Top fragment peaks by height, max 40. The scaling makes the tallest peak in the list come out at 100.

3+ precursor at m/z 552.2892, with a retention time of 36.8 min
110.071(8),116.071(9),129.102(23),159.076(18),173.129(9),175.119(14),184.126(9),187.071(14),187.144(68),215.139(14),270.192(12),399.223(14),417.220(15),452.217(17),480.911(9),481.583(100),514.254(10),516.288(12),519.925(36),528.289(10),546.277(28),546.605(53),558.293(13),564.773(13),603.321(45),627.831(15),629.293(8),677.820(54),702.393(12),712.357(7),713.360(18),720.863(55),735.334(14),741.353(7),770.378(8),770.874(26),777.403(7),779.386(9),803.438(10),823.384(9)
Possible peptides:
1. TLGEHEGKTVSVNAGR | very strong, 99%
Precursor error: +1.4 ppm
Matched intensity: 39%
Backbone bonds with an ion: 10 of 15
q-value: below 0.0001
Taxon: Bacteroides intestinalis
Precursor neutral mass: 1653.846 Da
Order not fixed by the main ion series: G3-E4, H5-K8, N13-A14
Assignments: 110.07 imm H, 159.08 internal GE-CO, 175.12 y1, 187.07 internal GE, 187.14 a2, 215.14 b2, 417.22 y4, 480.91 y14+++, 516.29 y5, 603.32 y6, 627.83 y12++, 702.39 y7, 712.36 b14++, 720.86 y14++, 777.40 y15++, 803.44 y8

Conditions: For digestion, trypsin was used. Spectra were recorded on Orbitrap Exploris 480 using HCD fragmentation.